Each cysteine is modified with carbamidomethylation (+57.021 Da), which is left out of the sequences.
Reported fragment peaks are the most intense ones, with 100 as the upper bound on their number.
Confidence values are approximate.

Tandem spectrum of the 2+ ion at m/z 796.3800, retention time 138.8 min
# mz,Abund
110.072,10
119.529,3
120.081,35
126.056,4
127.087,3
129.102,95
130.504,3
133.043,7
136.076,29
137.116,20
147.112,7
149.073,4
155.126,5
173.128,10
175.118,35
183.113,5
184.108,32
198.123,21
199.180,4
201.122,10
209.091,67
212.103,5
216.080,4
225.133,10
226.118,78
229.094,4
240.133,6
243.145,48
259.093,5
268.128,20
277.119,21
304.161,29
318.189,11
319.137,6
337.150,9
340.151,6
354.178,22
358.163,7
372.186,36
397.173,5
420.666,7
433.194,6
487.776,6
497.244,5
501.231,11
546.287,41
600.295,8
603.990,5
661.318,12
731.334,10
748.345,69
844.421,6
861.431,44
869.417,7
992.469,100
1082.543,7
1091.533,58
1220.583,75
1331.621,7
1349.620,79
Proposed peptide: NKQ(deam)EVMISDLEER (strong)
Modifications: deamidation on Q3
Calculated mass: 1590.7559 Da
Mass error: -6.6 ppm
Explained intensity: 63%
Bond coverage: 10 of 12
Protein match: Myosin-10 (MYH10, P35580)
Protein's organism: Homo sapiens
Measured neutral mass: 1590.745 Da
Order taken from the database: N1-K2, L10-E11
Fragment assignments: 175.118 (y1), 304.161 (y2), 546.287 (y4), 661.318 (y5), 748.345 (y6), 861.431 (y7), 992.469 (y8), 1091.533 (y9), 1220.583 (y10), 1349.620 (y11), 243.145 (b2), 372.186 (b3), 501.231 (b4), 600.295 (b5), 731.334 (b6), 844.421 (b7), 1331.621 (y11-H2O), 225.133 (b2-H2O), 226.118 (b2-NH3), 354.178 (b3-H2O), 173.128 (internal IS-CO), 183.113 (internal IS-H2O), 201.122 (internal IS), 259.093 (internal Q(deam)E), 340.151 (internal Q(deam)EV-H2O), 358.163 (internal Q(deam)EV)

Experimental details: The sample derives from Homo sapiens. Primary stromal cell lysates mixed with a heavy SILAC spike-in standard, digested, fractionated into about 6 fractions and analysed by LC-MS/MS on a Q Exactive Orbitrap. Sample conditions: method: SILAC spike-in standard, Q Exactive LC-MS/MS. Digest: trypsin. Precursor fragmentation: HCD.